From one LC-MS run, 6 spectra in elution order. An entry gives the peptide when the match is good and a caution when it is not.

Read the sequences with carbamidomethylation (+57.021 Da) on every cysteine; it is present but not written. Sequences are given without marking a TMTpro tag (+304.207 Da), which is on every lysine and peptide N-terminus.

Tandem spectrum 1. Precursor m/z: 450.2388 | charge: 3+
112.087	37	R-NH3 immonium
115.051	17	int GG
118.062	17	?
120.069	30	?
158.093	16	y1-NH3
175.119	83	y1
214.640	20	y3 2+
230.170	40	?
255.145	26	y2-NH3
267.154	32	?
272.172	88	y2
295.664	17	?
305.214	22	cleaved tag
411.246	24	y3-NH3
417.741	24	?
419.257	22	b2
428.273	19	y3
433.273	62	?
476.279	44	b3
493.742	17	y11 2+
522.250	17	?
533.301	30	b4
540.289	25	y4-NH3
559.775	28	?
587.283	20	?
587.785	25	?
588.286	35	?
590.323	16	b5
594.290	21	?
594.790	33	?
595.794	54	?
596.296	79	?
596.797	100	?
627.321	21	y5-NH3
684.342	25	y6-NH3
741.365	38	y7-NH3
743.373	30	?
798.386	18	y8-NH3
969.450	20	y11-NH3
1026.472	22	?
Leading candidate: GGGGGGGSERPR with an M+1 precursor 0.99
Measured neutral mass: 1347.695 Da (M+1 peak)

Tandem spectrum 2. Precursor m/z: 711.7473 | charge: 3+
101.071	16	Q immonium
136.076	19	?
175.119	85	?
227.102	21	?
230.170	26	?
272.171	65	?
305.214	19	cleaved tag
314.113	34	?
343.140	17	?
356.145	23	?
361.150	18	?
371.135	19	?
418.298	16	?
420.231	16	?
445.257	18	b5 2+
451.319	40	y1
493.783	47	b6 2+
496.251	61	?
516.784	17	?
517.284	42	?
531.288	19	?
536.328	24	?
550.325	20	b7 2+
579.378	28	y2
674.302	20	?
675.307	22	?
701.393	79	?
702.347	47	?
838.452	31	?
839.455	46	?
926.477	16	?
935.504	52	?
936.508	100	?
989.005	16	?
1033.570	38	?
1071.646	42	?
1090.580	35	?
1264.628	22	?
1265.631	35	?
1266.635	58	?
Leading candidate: RVAEEPIPEEVQK with an M+1 precursor 0.80; else something unlisted 0.20
Measured neutral mass: 2132.220 Da (M+1 peak)

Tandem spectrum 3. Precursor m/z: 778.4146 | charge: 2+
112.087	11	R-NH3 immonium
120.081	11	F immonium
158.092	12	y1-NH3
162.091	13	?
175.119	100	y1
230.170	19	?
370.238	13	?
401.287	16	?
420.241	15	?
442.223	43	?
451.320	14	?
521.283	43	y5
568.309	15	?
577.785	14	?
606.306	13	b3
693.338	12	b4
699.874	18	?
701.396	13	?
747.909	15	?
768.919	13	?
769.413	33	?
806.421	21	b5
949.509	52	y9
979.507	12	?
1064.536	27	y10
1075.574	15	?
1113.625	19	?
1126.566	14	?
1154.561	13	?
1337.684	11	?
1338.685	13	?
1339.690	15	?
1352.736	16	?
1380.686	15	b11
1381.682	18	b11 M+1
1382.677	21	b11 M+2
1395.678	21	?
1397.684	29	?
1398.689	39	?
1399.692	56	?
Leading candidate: ADDSLVEAGFAR with an M+1 precursor 0.99
Measured neutral mass: 1554.815 Da (M+1 peak)

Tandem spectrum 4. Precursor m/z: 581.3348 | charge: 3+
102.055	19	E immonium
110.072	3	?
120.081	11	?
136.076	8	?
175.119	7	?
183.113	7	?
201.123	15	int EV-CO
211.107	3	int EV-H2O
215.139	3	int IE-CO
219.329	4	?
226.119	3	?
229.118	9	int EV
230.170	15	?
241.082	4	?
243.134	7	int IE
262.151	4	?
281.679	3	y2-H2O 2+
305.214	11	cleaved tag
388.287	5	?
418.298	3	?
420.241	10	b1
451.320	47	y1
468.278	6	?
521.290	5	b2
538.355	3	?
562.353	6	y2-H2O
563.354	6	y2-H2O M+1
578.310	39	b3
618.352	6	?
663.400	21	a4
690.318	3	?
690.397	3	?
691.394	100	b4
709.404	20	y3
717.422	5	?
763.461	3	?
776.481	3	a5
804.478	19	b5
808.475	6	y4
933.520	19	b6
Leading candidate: DTGLIEVEEK with an M+1 precursor 0.99
Measured neutral mass: 1740.983 Da (M+1 peak)

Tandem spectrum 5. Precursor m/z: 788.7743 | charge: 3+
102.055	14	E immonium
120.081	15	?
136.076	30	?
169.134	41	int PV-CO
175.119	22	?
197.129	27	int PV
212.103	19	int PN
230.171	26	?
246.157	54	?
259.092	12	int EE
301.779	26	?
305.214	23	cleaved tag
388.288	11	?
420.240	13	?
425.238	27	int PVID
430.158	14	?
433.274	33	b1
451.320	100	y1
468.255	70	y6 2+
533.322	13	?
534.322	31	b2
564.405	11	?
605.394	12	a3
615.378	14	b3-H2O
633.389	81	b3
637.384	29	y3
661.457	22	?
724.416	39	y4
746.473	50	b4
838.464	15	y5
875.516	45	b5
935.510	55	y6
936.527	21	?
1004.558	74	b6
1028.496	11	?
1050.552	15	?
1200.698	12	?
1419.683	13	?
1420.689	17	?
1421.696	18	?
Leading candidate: QTVIEEPVIDPNSGEK with an M+1 precursor 0.99
Measured neutral mass: 2363.301 Da (M+1 peak)

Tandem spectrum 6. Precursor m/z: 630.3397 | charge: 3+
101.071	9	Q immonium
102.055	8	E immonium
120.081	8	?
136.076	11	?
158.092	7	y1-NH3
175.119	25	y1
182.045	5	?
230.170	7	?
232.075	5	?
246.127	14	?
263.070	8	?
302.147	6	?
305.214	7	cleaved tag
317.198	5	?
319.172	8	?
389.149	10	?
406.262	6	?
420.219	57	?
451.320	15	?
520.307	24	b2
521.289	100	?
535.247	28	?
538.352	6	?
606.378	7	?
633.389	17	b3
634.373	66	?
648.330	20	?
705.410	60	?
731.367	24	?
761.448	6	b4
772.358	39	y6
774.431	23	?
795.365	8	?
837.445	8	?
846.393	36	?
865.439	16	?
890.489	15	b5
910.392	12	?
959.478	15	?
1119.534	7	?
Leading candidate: SQLQELIPEQQDR with an M+1 precursor 0.99
Measured neutral mass: 1887.997 Da (M+1 peak)

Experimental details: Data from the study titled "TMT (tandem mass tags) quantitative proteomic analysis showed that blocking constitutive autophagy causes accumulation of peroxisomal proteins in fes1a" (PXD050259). The sample originates from Arabidopsis thaliana. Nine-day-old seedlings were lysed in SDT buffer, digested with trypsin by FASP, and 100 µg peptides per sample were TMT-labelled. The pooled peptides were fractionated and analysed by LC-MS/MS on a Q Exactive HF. Recorded for this sample: material: seedlings; medium: MS solid medium. The proteins were cleaved with trypsin. The spectra come from Q Exactive HF, and fragmentation was by HCD.